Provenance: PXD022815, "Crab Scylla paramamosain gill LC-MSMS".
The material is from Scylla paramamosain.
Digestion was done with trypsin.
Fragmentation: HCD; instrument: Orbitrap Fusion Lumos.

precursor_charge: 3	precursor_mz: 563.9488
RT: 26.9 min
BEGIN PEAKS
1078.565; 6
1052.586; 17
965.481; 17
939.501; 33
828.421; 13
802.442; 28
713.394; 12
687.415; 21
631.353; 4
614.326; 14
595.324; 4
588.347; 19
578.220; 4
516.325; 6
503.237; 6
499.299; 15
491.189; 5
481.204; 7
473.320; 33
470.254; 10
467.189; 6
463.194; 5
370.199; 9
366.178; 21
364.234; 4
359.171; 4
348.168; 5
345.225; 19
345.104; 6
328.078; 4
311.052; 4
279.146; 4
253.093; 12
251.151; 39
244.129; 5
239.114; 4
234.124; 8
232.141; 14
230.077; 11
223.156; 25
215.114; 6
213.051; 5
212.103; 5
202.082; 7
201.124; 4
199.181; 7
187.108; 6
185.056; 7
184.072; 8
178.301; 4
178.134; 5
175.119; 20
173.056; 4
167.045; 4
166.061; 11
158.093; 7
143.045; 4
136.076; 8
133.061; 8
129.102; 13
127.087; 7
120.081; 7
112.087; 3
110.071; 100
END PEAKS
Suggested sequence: no reliable match
Neutral mass: 1688.825 Da